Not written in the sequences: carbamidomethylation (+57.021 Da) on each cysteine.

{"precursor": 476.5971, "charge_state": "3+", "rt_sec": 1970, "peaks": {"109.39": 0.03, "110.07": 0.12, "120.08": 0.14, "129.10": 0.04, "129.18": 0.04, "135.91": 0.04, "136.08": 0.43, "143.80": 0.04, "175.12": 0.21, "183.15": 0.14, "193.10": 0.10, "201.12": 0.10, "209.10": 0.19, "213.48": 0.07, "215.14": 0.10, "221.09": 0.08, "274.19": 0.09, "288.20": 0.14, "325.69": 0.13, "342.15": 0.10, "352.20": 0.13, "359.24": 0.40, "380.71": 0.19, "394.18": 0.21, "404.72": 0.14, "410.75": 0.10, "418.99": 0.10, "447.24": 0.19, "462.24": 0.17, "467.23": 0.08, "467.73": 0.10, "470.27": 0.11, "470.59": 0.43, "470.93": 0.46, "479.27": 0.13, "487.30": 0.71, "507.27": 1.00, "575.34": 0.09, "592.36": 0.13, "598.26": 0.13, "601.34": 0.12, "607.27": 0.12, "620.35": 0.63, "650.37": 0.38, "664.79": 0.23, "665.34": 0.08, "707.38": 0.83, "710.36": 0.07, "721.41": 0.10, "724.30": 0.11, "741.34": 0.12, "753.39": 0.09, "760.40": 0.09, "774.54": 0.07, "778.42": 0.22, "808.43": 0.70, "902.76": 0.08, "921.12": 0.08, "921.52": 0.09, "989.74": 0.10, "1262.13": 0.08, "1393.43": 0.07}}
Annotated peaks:
| m/z | ion |
|---|---|
| 175.12 | y_1 |
| 288.20 | y_2 |
| 359.24 | y_3 |
| 487.30 | y_4 |
| 650.37 | y_5 |
| 325.69 | y_5 2+ |
| 707.38 | y_6 |
| 808.43 | y_7 |
| 404.72 | y_7 2+ |
| 921.52 | y_8 |
| 209.10 | b_2 |
| 394.18 | b_5 |
| 507.27 | b_6 |
| 620.35 | b_7 |
| 721.41 | b_8 |
| 778.42 | b_9 |
| 470.27 | y_4-NH3 |
| 601.34 | y_12-H2O 2+ |
| 352.20 | b_8-H2O 2+ |
| 380.71 | b_9-H2O 2+ |
| 462.24 | b_10-H2O 2+ |
| 479.27 | a_6 |
| 592.36 | a_7 |
| 470.59 | prec-H2O 3+ |
| 470.93 | prec-NH3 3+ |
| 193.10 | internal GY-CO |
| 215.14 | internal LT |
| 221.09 | internal GY |
| 110.07 | imm(H) |
| 136.08 | imm(Y) |
Suggested sequence: AHGGALLTGYQALR (secure)
Intensity explained: 74%
Bond coverage: 10 of 13
Neutral mass: 1426.769 Da

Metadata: Frag. method: HCD. Source: synthetic peptides.